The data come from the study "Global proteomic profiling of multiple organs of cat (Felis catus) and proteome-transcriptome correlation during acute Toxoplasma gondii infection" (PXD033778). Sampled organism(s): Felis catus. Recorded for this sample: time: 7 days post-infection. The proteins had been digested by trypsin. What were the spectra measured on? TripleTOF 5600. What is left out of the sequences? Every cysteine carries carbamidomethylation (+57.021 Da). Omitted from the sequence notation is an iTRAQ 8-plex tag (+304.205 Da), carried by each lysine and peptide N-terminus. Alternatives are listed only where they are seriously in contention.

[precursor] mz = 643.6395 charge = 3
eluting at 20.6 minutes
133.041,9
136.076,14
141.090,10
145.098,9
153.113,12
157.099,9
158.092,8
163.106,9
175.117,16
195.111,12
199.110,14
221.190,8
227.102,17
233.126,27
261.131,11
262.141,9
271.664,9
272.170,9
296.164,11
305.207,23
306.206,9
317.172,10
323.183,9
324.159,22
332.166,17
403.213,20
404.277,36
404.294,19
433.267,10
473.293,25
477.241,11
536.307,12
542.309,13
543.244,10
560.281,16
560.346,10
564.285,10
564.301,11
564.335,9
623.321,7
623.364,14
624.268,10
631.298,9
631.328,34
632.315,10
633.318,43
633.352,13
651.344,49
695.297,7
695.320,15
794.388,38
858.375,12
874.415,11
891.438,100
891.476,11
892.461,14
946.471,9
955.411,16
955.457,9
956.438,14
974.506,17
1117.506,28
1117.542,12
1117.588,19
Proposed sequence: VCSPPEPYAM[Oxidation]QSSR
Conf.: 0.99
Modifications: oxidation on M10
Calculated monoisotopic mass: 1927.9075 Da
Error: -5.6 ppm
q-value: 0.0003
Source protein: Alpha-2-macroglobulin (A2M, A0ABI7YCN6)
Protein's organism: Felis catus
Order taken from the database: P4-E6, Q11-S13
Labelled peaks:
b3+	651.34
b3-H2O+	633.32
b1+	404.28
b6+	974.51
y1+	175.12
y8+	955.41
y6+	695.32
imm. Y	136.08
y7+	858.38
a2+	536.31
y4+	477.24
b2+	564.30
y5+	624.27
imm. C(cam)	133.04
y1-NH3+	158.09